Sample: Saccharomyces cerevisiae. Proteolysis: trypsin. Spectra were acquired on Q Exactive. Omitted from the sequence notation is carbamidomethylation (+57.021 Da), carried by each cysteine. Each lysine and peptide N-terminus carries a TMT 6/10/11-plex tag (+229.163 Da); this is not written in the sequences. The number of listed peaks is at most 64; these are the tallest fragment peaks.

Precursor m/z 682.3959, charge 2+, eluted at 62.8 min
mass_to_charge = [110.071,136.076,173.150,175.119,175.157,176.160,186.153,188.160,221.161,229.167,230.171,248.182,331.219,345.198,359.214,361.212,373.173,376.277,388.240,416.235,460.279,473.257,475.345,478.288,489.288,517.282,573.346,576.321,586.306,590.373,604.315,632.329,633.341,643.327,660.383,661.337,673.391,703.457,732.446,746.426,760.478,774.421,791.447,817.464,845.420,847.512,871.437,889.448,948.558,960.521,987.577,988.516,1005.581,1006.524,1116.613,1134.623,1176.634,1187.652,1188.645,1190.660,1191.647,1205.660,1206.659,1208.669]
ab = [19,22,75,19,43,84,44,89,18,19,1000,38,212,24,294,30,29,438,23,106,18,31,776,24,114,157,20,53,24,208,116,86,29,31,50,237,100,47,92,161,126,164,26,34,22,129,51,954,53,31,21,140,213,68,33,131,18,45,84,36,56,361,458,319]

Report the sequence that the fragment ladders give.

Given a precursor m/z of 682.3959 and a charge of 2+, the neutral mass equals 1362.777 Da.

y series, reading in from the C-terminus, initial value water plus a proton (19.018):
y1 376.277: +357.259 = K(+229.16)
y2 475.345: +99.068 = V
y3 590.373: +115.028 = D
y4 703.457: +113.084 = L/I
y5 760.478: +57.021 = G
y6 847.512: +87.034 = S
y7 948.558: +101.046 = T
y8 1005.581: +57.023 = G
Final y -> MH+: 358.20 = E with the terminal +229.16

b-ion ladder, read starting at the N-terminus, from a single proton (1.007):
b1 359.214: +358.207 = E with the terminal +229.16
b2 416.235: +57.021 = G
b3 517.282: +101.047 = T
b4 604.315: +87.033 = S
b5 661.337: +57.022 = G
b6 774.421: +113.084 = L/I
b7 889.448: +115.027 = D
b8 988.516: +99.068 = V
Final b -> MH+ less water: 357.26 = K(+229.16)

Match = EGTSGIDVK, mass (calc.) = 1362.776 Da. Caveat: nothing in these steps tells L from I.

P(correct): 0.99
Peak assignments:
m/z 376.28: y1 +K
m/z 475.35: y2 +V
m/z 590.37: y3 +D
m/z 703.46: y4 +I
m/z 760.48: y5 +G
m/z 847.51: y6 +S
m/z 948.56: y7 +T
m/z 1005.58: y8 +G
m/z 359.21: b1 +E
m/z 416.24: b2 +G
m/z 517.28: b3 +T
m/z 604.32: b4 +S
m/z 661.34: b5 +G
m/z 774.42: b6 +I
m/z 889.45: b7 +D
m/z 988.52: b8 +V
m/z 573.35: y3-NH3
m/z 987.58: y8-H2O
m/z 586.31: b4-H2O
m/z 643.33: b5-H2O
m/z 871.44: b7-H2O
m/z 331.22: a1
m/z 388.24: a2
m/z 489.29: a3
m/z 576.32: a4
m/z 633.34: a5
m/z 746.43: a6
m/z 960.52: a8
m/z 673.39: precursor-H2O^2
m/z 373.17: int(SGID)
m/z 230.17: intact tag